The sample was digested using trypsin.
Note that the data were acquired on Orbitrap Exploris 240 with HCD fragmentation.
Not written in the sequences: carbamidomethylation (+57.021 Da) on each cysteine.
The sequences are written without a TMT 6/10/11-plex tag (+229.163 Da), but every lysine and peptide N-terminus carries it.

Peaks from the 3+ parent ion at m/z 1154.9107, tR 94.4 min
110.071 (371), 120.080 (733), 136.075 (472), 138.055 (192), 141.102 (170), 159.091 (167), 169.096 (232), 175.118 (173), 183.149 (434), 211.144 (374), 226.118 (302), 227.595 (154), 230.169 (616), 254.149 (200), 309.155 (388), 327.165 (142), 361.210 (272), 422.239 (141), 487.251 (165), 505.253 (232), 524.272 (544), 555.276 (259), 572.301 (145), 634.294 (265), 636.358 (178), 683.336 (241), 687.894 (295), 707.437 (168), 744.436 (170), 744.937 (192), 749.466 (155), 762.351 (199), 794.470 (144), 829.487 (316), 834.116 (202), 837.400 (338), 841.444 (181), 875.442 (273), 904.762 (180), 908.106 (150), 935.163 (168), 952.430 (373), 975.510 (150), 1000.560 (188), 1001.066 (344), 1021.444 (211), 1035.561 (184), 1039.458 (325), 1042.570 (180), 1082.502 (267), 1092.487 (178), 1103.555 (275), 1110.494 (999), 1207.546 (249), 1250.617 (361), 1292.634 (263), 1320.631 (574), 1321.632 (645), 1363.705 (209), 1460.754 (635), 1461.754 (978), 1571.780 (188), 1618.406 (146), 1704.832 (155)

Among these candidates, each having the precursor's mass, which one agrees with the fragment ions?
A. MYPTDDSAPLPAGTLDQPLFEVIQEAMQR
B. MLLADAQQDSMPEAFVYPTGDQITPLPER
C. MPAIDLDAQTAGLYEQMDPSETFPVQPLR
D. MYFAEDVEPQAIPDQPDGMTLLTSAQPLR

Answer A: MYPTDDSAPLPAGTLDQPLFEVIQEAMQR. Ion matches (b and y): 17 for A, 2 for B, 2 for C and 3 for D.

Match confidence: 99%
Peak assignments:
  1110.494 b8
  1461.754 y12 isotope
  120.080 imm(F)
  1321.632 b10 isotope
  1460.754 y12
  230.169 tag ion
  1320.631 b10
  524.272 b2
  136.075 imm(Y)
  183.149 int PL-CO
  211.144 int PL
  952.430 b6
  1250.617 y10
  837.400 b5
  1039.458 b7
  226.118 int QP
  1103.555 y9
  875.442 y7
  361.210 b1
  1082.502 a8
  634.294 y5
  1292.634 a10
  555.276 int PAGTLD
  1207.546 b9
  169.096 int AP
  505.253 y4
  1021.444 b7-H2O
  1363.705 y11
  762.351 y6
  1571.780 y13-NH3
  1092.487 b8-H2O
  175.118 y1
  141.102 int AP-CO
  487.251 int PLFE
  327.165 int PAGT